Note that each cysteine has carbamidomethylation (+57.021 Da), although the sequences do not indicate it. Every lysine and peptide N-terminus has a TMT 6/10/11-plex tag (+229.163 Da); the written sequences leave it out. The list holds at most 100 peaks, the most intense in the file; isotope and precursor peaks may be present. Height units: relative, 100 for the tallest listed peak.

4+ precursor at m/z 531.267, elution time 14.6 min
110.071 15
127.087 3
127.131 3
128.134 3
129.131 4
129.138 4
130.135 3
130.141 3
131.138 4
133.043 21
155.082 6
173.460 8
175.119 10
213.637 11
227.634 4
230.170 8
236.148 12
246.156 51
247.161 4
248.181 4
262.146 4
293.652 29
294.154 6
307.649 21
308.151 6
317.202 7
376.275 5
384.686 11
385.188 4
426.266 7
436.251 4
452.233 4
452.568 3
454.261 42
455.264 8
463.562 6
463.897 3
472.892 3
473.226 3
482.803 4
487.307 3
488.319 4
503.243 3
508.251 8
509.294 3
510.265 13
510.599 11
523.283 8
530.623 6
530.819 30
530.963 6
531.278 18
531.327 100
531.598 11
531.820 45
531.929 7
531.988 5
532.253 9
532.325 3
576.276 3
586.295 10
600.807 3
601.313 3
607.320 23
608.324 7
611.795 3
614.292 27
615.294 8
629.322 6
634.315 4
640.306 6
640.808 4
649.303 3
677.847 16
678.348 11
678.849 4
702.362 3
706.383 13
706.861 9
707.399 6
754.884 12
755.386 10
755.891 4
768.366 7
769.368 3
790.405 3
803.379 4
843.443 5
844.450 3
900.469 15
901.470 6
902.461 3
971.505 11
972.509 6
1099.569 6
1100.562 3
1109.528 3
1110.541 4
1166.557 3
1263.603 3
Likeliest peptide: SHCPGPGTQAGHVVFDAR
Match probability: 99%
Mods: only the fixed ones; Theoretical neutral mass: 2121.0377 Da; Share of listed intensity explained: 55%; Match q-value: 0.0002; Protein match: Uncharacterized protein SPEM3 (SPEM3, A0A1B0GUW6); Species: Homo sapiens; Observed mass: 2121.039 Da; Order not shown by the fragments: P4-G5, F15-D16
Peak assignments: y(1) (175.119), y(2) (246.156), y(4) (508.251), y(5) (607.320), y(6) (706.383), y(7) (843.443), y(8) (900.469), y(9) (971.505), y(10) (1099.569), y(11)^2 (600.807), y(12)^2 (629.322), y(13)^2 (677.847), y(13)^3 (452.233), y(15)^2 (754.884), b(1) (317.202), b(2) (454.261), b(2)^2 (227.634), b(3) (614.292), b(3)^2 (307.649), b(5) (768.366), b(5)^2 (384.686), b(9)^2 (576.276), b(10)^2 (611.795), b(11)^2 (640.306), b(12)^3 (472.892), b(2)-H2O (436.251), b(8)-H2O^2 (503.243), a(2) (426.266), a(3) (586.295), internal-PG-CO (127.087), internal-PG (155.082), internal-GHV (294.154), immonium H (110.071), immonium C(cam) (133.043), intact tag (230.170), reporter (127.131), reporter (128.134), reporter (129.131), reporter (129.138), reporter (130.135), reporter (130.141), reporter (131.138), y(2) isotope (247.161), b(3)^2 isotope (308.151), b(5)^2 isotope (385.188), y(13)^3 isotope (452.568), b(2) isotope (455.264), b(12)^3 isotope (473.226), y(5) isotope (608.324), b(3) isotope (615.294), b(11)^2 isotope (640.808), y(13)^2 isotope (678.348), y(13)^2 2nd isotope (678.849), y(15)^2 isotope (755.386), y(15)^2 2nd isotope (755.891), b(5) isotope (769.368), y(7) isotope (844.450), y(8) isotope (901.470), y(9) isotope (972.509)
Probable co-eluting peptide: ANEGTVGVSAATER, charge 3, m/z 530.95; its peaks: b(4) (601.313), y(6) (634.315), b(5) (702.362), y(8) (790.405)

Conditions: The biological material was derived from Homo sapiens. Protein digestion was performed with trypsin. MS instrument: Orbitrap Fusion | fragmentation: HCD.